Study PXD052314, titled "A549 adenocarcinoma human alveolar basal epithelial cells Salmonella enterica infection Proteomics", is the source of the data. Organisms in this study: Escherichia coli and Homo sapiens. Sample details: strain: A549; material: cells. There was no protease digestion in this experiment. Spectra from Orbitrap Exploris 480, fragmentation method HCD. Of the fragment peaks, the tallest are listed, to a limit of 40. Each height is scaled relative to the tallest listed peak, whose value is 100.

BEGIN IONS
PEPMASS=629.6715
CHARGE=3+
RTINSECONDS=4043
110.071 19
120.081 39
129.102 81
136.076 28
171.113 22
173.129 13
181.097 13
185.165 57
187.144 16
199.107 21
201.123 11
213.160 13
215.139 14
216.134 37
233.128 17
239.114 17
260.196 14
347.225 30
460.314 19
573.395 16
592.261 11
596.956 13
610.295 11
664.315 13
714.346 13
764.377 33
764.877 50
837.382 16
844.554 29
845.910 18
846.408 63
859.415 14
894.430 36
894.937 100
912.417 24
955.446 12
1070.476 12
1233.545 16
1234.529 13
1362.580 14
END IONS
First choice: THSLGGGTGSGMGTLLISKI - toss-up, 45%; THSLGGGTGSGMGTLLLSKI - toss-up, 45%
I/L variants: identical fragment masses.
Measured neutral mass: 1885.993 Da
Matched peaks, assuming the first:
110.071	Imm-H
239.114	b2+
260.196	y2+
347.225	y3+
460.314	y4+
573.395	y5+
592.261	b14-H2O++
610.295	b7+
714.346	b16++
837.382	b10-H2O+
844.554	y8+
912.417	b11+